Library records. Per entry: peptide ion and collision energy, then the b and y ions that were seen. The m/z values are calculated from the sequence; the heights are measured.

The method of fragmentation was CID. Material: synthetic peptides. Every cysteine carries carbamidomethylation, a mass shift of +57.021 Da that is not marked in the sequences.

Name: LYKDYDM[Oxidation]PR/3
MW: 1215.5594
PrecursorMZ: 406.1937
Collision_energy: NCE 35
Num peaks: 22
175.119 11 y1
203.128 1 b3++
210.107 12 y3++
260.642 6 b4++
267.621 10 y4++
272.172 136 y2
277.155 100 b2
342.174 10 b5++
349.152 21 y5++
399.687 91 b6++
419.207 105 y3
470.713 941 y7++
473.205 36 b7++
520.277 48 b4
534.234 43 y4
552.245 999 y8++
683.340 6 b5
697.297 9 y5
798.367 8 b6
812.324 45 y6
940.419 1 y7
945.402 2 b7

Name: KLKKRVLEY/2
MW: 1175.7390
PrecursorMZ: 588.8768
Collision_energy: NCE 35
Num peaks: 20
182.081 32 y1
242.186 80 b2
311.124 20 y2
370.281 102 b3
404.240 5 y6++
424.208 4 y3
433.819 365 b7++
468.287 286 y7++
498.340 999 b8++
498.376 999 b4
523.276 65 y4
524.829 603 y8++
654.477 65 b5
679.377 173 y5
753.546 37 b6
807.472 330 y6
866.630 150 b7
935.567 351 y7
995.672 33 b8
1048.651 266 y8

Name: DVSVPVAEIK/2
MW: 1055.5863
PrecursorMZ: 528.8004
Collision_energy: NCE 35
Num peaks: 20
215.103 141 b2
260.197 26 y2
280.176 1 y5++
302.135 55 b3
328.703 16 y6++
378.237 3 y7++
389.239 12 y3
401.203 155 b4
421.753 8 y8++
460.277 11 y4
471.287 8 y9++
498.256 10 b5
559.345 10 y5
597.324 7 b6
656.398 999 y6
668.361 8 b7
755.466 78 y7
797.404 31 b8
842.498 640 y8
910.488 26 b9

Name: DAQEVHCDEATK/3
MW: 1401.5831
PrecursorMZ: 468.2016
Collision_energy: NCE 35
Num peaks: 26
147.113 2 y1
160.102 6 y3++
187.071 134 b2
248.160 4 y2
282.137 1 y5++
315.130 29 b3
319.198 8 y3
340.654 7 b6++
362.153 3 y6++
420.669 3 b7++
430.682 117 y7++
444.173 40 b4
448.240 19 y4
478.182 3 b8++
480.216 174 y8++
543.241 26 b5
544.737 487 y9++
563.267 6 y5
578.222 37 b10++
608.767 999 y10++
644.285 21 y11++
680.300 3 b6
723.298 17 y6
860.357 4 y7
959.425 2 y8
1088.468 1 y9

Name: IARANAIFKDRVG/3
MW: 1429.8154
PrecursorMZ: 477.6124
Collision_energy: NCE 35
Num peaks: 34
166.108 5 y3++
171.118 4 b3++
175.108 6 y2
185.128 20 b2
263.658 8 b5++
287.669 102 y5++
299.177 49 b6++
331.209 136 y3
355.719 22 b7++
361.203 331 y6++
412.267 27 b4
417.745 80 y7++
429.253 42 b8++
446.236 584 y4
453.264 110 y8++
493.301 5 b9++
510.285 26 y9++
526.310 65 b5
545.804 44 y10++
550.814 113 b10++
574.331 626 y5
597.347 847 b6
623.854 40 y11++
628.865 28 b11++
659.373 85 y12++
678.399 23 b12++
710.431 517 b7
721.399 999 y6
834.483 31 y7
857.499 182 b8
905.520 2 y8
985.594 2 b9
1019.563 1 y9
1100.621 1 b10

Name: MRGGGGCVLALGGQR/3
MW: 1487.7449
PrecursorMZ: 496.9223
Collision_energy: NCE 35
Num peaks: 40
144.578 1 b2++
173.089 8 b3++
175.119 14 y1
209.114 1 y4++
230.110 1 b5++
265.656 23 y5++
288.149 15 b2
301.174 25 y6++
303.178 23 y2
338.636 14 b7++
345.170 3 b3
357.716 52 y7++
360.199 189 y3
388.171 44 b8++
402.192 7 b4
407.251 19 y8++
417.220 699 y4
444.713 185 b9++
459.213 16 b5
480.231 439 b10++
515.777 8 y10++
516.235 9 b6
530.305 234 y5
536.773 999 b11++
544.287 4 y11++
565.284 325 b12++
593.795 55 b13++
601.309 176 y13++
601.342 176 y6
657.824 66 b14++
676.265 17 b7
679.359 12 y14++
714.426 50 y7
775.334 48 b8
813.494 6 y8
888.418 14 b9
959.455 30 b10
973.525 2 y9
1030.546 1 y10
1129.561 1 b12